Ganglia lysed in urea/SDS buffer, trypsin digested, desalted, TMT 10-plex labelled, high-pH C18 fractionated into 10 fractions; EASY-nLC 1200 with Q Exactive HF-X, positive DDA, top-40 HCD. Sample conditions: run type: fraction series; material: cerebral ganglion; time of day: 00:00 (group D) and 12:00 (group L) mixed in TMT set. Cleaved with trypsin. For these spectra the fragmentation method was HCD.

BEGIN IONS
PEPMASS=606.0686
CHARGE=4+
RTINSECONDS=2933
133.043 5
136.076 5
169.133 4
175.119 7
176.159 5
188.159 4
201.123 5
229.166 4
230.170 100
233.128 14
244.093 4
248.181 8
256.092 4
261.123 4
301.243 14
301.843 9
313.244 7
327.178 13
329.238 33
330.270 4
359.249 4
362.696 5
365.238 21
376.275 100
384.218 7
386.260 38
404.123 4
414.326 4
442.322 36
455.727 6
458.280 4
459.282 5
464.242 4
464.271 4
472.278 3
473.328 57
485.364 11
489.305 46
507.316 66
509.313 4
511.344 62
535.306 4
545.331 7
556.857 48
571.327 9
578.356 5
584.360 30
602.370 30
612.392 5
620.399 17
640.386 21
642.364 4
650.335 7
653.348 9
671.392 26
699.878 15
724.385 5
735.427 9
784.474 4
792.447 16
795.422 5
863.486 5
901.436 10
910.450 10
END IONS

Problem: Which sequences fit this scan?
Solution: [TMT6plex]-MK[TMT6plex]PYYAADC[Carbamidomethyl]AGDLMK[TMT6plex]
Probability: 0.99
Could also be: none

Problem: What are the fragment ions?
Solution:
376.275,y1
507.316,y2
620.399,y3
735.427,y4
792.447,y5
863.486,y6
571.327,b5++
642.364,b7++
699.878,b8++
901.436,b12++
359.249,y1-NH3
489.305,y2-H2O
244.093,internal AGD
404.123,internal DC[Carbamidomethyl]AG
133.043,imm(C(cam))
136.076,imm(Y)
230.170,whole tag